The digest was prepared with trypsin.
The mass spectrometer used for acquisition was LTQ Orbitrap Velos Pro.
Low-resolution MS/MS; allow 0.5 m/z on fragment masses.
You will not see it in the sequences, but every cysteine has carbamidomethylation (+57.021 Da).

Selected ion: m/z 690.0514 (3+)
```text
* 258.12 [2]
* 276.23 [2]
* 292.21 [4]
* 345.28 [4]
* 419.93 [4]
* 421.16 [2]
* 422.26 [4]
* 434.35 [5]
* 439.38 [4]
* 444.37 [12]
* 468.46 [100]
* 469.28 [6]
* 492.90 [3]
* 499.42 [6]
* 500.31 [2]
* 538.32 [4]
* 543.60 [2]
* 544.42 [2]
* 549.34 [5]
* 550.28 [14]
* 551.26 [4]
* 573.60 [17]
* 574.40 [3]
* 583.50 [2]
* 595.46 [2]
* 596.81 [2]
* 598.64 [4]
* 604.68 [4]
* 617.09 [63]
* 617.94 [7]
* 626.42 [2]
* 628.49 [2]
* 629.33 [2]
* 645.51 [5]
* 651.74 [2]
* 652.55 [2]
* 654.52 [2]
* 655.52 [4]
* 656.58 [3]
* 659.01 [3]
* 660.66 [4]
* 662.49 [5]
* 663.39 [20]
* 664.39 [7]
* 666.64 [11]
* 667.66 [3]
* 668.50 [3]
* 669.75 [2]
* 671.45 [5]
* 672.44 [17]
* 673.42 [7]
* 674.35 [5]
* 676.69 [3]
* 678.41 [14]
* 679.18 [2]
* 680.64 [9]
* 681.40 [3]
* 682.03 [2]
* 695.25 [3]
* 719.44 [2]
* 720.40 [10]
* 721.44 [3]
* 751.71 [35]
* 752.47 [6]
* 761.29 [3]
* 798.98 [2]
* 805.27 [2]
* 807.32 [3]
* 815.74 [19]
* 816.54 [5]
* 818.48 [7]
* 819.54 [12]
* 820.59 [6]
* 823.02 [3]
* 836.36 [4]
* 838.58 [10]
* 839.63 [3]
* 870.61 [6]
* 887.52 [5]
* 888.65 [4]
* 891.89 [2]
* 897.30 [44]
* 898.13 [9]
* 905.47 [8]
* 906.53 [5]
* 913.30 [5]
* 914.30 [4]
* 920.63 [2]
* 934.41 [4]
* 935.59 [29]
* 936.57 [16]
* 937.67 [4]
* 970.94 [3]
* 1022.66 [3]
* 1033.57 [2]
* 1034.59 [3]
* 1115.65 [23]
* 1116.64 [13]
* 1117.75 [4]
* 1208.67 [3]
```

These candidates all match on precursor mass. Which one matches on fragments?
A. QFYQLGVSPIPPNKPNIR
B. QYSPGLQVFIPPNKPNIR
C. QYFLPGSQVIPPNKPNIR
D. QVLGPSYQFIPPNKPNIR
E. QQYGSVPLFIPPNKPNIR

A
The b and y ions that match come to 17 for A, 9 for B, 12 for C, 10 for D and 11 for E.

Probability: 99%
Fragment annotation:
m/z 468.46: y8++
m/z 617.09: y11++
m/z 897.30: y16++
m/z 751.71: y14++
m/z 935.59: y8
m/z 1115.65: b10-H2O
m/z 663.39: b5-NH3
m/z 815.74: y15++
m/z 573.60: y10++
m/z 936.57: y8 isotope
m/z 550.28: b4-NH3
m/z 1116.64: b10-H2O isotope
m/z 819.54: b7-NH3
m/z 666.64: y12++
m/z 838.58: y7
m/z 720.40: b6-NH3
m/z 680.64: b5
m/z 499.42: y4
m/z 551.26: b4-NH3 isotope
m/z 439.38: b3
m/z 839.63: y7 isotope
m/z 500.31: y4 isotope
m/z 276.23: b2